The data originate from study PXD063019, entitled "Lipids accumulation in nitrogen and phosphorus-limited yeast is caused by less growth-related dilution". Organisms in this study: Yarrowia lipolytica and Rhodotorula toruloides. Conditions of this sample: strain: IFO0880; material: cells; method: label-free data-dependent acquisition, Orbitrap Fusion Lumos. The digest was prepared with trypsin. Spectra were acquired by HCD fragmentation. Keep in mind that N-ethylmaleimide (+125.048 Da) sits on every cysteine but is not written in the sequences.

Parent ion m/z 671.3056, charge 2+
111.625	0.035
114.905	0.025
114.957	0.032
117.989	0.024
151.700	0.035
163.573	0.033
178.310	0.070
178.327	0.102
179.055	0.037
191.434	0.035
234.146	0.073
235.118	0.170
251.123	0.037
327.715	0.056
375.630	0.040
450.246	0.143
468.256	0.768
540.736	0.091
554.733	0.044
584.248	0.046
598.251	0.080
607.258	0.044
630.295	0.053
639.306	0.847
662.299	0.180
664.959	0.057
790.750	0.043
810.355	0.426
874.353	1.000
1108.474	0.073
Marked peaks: 234.146: y2 +SK | 468.256: y4 +PH | 874.353: b6 | 1108.474: b8 +PH | 554.733: b8 2+ | 598.251: b9 2+ +S | 450.246: y4-H2O | 810.355: b6-CH4SO | 639.306: parent-CH4SO 2+ | 662.299: parent-H2O 2+ | 235.118: int(PH)
Proposed peptide: CQVM[+15.9949]RDPHSK, 90%
Chemical formula: C54H88N18O18S2 | Monoisotopic mass: 1340.5965 Da | Intensity explained: 81% | Bond coverage: 3 of 9 | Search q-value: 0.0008 | Observed mass: 1340.597 Da